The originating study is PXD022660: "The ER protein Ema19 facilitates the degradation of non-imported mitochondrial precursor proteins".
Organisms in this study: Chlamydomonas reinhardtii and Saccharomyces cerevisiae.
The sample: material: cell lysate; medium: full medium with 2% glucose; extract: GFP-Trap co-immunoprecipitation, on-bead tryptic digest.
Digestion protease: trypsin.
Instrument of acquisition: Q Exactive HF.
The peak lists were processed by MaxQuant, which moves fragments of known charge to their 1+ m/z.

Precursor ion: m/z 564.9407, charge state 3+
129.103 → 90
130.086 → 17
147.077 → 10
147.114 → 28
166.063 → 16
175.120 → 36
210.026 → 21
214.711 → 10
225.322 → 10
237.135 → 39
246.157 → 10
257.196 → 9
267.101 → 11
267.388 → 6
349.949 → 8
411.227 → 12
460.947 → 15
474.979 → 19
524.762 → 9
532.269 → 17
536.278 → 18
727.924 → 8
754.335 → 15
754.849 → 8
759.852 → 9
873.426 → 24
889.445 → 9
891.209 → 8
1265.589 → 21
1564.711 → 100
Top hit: KGNQSDNEQRPTYR (0.90)
Mods: none; Elemental formula: C68H109N25O26; Monoisotopic mass: 1691.7976 Da; Error: +1.6 ppm; Matched intensity: 33%; Backbone bonds with an ion: 5 of 13; Source protein: Eisosome protein SEG1 (SEG1, Q04279); Residues: 32-45; Protein's organism: Saccharomyces cerevisiae; Order not fixed by the main ion series: G2-Q4, S5-D6, N7-R10, P11-Y13
Annotated peaks: 175.120 (y1); 536.278 (y4); 532.269 (y8 2+); 1265.589 (y10); 1564.711 (y13); 759.852 (b13 2+)